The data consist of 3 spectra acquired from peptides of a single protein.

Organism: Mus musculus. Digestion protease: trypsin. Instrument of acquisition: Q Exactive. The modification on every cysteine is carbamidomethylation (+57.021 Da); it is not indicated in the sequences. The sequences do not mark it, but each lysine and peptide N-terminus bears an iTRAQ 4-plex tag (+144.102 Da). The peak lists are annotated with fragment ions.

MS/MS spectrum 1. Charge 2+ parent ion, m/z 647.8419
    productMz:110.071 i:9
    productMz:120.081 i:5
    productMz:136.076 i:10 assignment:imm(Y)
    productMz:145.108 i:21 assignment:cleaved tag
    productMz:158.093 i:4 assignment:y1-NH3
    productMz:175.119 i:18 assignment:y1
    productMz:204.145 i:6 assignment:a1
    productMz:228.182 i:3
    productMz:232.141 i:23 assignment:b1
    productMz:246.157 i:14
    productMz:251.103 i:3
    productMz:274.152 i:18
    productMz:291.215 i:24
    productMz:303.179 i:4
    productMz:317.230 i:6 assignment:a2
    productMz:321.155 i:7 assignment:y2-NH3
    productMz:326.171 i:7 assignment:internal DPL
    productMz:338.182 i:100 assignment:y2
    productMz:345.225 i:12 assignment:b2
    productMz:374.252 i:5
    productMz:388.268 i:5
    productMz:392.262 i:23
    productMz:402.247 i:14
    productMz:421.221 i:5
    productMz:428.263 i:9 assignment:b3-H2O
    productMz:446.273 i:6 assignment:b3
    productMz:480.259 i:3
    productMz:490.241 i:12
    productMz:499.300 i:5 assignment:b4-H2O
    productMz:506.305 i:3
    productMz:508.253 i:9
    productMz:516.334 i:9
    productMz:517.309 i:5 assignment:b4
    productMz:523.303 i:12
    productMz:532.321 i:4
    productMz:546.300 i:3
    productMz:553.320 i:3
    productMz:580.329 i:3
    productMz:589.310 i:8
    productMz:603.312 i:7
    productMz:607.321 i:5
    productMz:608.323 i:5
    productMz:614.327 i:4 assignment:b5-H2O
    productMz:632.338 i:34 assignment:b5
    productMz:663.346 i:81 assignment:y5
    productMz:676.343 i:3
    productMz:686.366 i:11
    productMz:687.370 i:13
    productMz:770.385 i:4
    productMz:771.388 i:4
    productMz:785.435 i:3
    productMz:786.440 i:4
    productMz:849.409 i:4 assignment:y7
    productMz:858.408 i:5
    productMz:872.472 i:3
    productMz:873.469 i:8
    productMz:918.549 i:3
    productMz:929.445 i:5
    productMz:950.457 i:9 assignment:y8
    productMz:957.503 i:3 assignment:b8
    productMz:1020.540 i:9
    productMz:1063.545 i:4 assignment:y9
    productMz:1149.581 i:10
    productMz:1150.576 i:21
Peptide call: SITADPLDYR (0.99)

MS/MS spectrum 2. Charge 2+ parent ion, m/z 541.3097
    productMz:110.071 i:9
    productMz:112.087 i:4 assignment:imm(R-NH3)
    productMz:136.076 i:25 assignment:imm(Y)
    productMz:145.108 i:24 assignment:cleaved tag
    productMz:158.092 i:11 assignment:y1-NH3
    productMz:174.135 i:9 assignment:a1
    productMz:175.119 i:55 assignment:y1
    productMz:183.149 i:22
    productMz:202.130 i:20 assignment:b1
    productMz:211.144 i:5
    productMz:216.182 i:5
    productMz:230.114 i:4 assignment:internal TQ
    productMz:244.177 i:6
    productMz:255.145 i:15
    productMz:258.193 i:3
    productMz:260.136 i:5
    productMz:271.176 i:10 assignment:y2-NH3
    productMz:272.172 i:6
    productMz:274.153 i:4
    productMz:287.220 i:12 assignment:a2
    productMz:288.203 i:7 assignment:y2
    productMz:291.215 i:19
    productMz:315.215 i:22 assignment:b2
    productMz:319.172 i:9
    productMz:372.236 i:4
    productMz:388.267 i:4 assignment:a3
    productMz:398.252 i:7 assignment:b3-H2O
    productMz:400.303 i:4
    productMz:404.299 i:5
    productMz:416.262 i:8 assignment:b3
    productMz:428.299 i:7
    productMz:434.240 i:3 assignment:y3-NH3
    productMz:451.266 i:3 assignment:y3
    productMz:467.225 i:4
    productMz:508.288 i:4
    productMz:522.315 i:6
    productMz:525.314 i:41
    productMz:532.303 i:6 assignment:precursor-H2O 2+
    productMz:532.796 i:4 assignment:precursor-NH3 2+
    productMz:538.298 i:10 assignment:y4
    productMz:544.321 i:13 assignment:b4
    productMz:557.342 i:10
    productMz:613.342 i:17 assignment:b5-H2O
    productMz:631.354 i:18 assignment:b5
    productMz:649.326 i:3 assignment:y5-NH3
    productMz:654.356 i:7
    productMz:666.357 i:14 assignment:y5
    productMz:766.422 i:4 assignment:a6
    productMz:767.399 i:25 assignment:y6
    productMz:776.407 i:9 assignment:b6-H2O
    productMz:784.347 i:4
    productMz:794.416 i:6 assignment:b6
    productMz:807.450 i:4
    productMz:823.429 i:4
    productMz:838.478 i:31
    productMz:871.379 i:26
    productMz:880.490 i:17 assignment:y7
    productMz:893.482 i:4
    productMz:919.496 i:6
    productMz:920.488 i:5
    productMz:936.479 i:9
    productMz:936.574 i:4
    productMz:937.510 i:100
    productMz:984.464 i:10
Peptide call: GLTQSYLR (0.99)

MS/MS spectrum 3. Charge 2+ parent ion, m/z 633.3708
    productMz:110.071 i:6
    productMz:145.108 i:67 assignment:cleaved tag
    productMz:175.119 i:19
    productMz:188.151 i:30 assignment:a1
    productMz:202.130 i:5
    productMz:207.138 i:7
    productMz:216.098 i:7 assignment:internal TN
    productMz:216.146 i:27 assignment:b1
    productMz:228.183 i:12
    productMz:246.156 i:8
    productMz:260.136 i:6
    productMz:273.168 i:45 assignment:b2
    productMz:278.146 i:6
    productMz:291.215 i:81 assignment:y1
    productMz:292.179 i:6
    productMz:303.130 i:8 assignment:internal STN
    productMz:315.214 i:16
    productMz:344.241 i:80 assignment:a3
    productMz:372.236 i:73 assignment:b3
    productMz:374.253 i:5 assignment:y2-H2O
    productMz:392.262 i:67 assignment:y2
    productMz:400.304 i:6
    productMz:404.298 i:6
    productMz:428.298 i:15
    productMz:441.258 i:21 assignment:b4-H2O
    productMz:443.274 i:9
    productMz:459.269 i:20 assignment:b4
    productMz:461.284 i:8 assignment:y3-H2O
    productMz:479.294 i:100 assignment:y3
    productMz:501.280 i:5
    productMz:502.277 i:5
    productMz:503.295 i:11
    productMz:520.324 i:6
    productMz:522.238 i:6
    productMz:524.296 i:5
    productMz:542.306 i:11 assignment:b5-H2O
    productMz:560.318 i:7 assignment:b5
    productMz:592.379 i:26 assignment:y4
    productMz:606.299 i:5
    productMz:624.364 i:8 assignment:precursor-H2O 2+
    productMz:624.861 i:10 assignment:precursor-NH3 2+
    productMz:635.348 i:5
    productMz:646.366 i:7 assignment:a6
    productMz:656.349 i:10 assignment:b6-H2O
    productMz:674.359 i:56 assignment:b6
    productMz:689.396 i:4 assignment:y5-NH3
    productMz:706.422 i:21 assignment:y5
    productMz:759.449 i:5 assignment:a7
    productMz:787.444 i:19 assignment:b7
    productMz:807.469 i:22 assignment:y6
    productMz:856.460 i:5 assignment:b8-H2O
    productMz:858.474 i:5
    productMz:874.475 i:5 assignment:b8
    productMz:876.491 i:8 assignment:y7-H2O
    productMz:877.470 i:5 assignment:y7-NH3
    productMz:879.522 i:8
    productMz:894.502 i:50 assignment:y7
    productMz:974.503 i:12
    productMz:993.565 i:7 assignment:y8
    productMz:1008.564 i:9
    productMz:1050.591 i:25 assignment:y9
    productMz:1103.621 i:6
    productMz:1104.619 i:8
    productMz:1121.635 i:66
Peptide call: AGVSTNISTK (0.99)

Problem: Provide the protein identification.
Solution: Nuclear pore complex protein Nup98-Nup96 (Nup98, Q6PFD9).